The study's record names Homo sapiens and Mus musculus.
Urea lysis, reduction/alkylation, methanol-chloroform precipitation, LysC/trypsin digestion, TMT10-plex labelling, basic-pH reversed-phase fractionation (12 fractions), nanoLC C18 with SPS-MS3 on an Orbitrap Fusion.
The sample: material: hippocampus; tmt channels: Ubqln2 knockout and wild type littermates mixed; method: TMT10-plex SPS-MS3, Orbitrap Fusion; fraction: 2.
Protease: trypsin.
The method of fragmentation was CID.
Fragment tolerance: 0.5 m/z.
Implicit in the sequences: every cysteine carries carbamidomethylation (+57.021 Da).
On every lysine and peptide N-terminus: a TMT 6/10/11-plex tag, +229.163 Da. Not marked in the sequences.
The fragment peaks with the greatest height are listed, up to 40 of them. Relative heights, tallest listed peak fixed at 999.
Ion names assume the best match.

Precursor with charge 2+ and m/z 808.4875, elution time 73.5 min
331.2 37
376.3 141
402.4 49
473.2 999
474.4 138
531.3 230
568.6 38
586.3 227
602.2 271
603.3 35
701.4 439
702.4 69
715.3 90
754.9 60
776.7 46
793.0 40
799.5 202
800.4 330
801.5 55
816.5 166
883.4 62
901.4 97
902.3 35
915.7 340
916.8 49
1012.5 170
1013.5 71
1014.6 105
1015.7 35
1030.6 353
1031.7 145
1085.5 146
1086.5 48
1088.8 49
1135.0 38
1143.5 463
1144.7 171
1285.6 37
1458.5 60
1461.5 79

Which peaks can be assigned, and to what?
376.3 (y1 +K), 473.2 (y2 +P), 586.3 (y3 +I), 715.3 (y4 +E), 816.5 (y5 +T), 915.7 (y6 +V), 1014.6 (y7 +V), 1085.5 (y8 +A), 1285.6 (y10 +AE), 331.2 (b1 +T), 531.3 (b3 +AE), 602.2 (b4 +A), 701.4 (b5 +V), 800.4 (b6 +V), 901.4 (b7 +T), 1030.6 (b8 +E), 1143.5 (b9 +I), 883.4 (b7-H2O), 1012.5 (b8-H2O), 799.5 (p-H2O^2), 474.4 (y2 isotope), 603.3 (b4 isotope), 702.4 (b5 isotope), 801.5 (b6 isotope), 902.3 (b7 isotope), 916.8 (y6 isotope), 1013.5 (b8-H2O isotope), 1015.7 (y7 isotope), 1031.7 (b8 isotope), 1086.5 (y8 isotope), 1144.7 (b9 isotope)

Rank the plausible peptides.
TAEAVVTEIPK
ID confidence: 99%

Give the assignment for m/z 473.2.
m/z 473.2 is identified as y2, representing the last 2 residues (PK), charge 1+.

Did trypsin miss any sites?
The peptide contains none.

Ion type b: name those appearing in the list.
b1, b3, b4, b5, b6, b7, b8 and b9.

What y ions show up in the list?
y1, y2, y3, y4, y5, y6, y7, y8 and y10.